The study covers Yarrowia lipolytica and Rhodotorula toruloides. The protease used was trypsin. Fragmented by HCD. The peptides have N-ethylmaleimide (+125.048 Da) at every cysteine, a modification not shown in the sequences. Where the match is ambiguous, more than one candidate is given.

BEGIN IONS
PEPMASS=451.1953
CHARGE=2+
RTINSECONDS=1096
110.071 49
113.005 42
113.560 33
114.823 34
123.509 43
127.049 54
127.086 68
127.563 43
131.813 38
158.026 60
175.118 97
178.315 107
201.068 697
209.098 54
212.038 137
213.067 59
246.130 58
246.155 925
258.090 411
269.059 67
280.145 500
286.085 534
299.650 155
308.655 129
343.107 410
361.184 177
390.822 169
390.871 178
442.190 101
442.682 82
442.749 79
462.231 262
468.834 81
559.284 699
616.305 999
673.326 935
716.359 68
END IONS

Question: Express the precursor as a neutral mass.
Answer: 900.376 Da, i.e. (m/z − 1.00728) × 2.

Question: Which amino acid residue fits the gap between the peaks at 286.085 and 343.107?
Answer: The difference is 57.022, which corresponds to glycine (G), residue mass 57.021.

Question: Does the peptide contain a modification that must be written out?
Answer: Nope.

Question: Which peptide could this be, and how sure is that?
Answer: CGGPTDAR
Estimated confidence: 0.99

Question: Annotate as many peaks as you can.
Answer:
mz,ion
616.31,y6
673.33,y7
246.16,y2
559.28,y5
201.07,a1
286.09,b2
280.15,y5^2+
258.09,a2
343.11,b3
462.23,y4
361.18,y3
299.65,y6-H2O^2+
308.66,y6^2+
442.19,parent-H2O^2+
175.12,y1
442.68,parent-NH3^2+

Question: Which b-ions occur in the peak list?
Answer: b2 and b3.

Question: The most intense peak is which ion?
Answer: m/z 616.305 is due to y6, that is, the last 6 residues (GPTDAR), charge 1+.

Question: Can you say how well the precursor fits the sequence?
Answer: The theoretical m/z is 451.1953, which gives an error of +0.1 ppm.

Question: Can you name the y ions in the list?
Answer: y1, y2, y3, y4, y5, y6 and y7.